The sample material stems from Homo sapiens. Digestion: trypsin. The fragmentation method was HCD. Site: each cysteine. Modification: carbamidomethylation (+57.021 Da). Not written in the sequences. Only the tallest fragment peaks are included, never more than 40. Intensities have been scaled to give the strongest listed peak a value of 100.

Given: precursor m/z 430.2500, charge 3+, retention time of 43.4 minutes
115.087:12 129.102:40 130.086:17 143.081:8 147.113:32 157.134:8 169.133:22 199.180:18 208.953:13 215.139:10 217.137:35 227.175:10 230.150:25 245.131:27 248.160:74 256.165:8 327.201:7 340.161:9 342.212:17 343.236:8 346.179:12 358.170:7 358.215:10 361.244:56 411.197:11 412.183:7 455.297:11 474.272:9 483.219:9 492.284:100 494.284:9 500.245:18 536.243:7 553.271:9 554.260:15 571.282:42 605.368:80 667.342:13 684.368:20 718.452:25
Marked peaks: y1 = 147.113 | y2 = 248.160 | y3 = 361.244 | y4 = 492.284 | y5 = 605.368 | y6 = 718.452 | b3 = 358.170 | b5 = 500.245 | b6 = 571.282 | b7 = 684.368 | y1-H2O = 129.102 | y1-NH3 = 130.086 | y2-H2O = 230.150 | y3-H2O = 343.236 | y4-H2O = 474.272 | b3-H2O = 340.161 | b4-H2O = 411.197 | b4-NH3 = 412.183 | b5-NH3 = 483.219 | b6-H2O = 553.271 | b6-NH3 = 554.260 | b7-NH3 = 667.342 | int AA-CO = 115.087 | int AA = 143.081 | int LL-CO = 199.180 | int LT = 215.139 | int LM-CO = 217.137 | int LL = 227.175 | int LM = 245.131 | int AAL = 256.165 | int AAAL = 327.201 | int KAAA = 342.212 | int MLT = 346.179 | int LLM = 358.215
Potential peptides:
#1 DNKAAALLMLTK: 0.90
Formula: C56H101N15O17S
Calculated mass: 1287.7221 Da
Measured neutral mass: 1287.728 Da
Residues whose order the peaks leave open: D1-K3